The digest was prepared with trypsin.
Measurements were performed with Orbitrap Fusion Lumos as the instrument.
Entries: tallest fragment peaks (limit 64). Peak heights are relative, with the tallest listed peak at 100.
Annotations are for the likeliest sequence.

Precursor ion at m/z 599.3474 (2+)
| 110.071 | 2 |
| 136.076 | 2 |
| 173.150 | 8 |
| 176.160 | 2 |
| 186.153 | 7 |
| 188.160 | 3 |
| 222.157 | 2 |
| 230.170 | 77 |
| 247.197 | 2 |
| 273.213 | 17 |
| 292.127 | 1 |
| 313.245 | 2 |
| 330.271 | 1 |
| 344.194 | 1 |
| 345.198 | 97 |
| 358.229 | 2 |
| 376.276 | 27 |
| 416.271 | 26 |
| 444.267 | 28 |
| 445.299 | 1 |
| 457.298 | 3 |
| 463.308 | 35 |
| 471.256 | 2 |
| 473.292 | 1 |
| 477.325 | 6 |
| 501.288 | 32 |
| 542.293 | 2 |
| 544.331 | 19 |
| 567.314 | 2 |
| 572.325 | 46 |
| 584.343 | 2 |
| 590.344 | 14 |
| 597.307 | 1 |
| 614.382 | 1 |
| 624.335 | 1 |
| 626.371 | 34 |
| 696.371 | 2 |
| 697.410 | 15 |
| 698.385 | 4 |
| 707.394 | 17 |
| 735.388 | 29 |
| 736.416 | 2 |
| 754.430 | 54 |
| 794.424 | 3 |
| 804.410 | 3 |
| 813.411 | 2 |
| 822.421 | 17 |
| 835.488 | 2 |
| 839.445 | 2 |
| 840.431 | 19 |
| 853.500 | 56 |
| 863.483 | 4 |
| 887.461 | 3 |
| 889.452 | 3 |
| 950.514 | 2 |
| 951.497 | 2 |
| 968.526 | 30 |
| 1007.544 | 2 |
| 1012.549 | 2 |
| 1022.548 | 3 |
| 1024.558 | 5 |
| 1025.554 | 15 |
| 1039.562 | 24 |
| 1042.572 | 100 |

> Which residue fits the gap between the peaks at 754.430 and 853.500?
A residue mass of 99.068, that of valine (V), matches the observed gap of 99.070.

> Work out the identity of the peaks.
136.076  Y immonium
230.170  whole tag
292.127  GAY internal
345.198  b1
376.276  y1
416.271  a2
444.267  b2
445.299  y2-H2O
463.308  y2
473.292  a3
501.288  b3
544.331  a4
572.325  b4
590.344  precursor-H2O²⁺
626.371  y3
697.410  y4
707.394  a5
735.388  b5
736.416  y5-H2O
754.430  y5
794.424  a6
804.410  b6-H2O
822.421  b6
835.488  y6-H2O
853.500  y6

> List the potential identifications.
[TMT6plex]-DVGAYSK[TMT6plex] [confident]

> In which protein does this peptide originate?
Plectin (PLEC, A0A8P0N4L2), residues 4583 to 4589.

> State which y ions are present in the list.
y1, y2, y3, y4, y5 and y6.

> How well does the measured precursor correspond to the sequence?
The theoretical value, m/z 599.3476, yields a relative error of -0.4 ppm.

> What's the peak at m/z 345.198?
The peak at m/z 345.198 is the ion b1, which here means the first residue (D), charge 1+.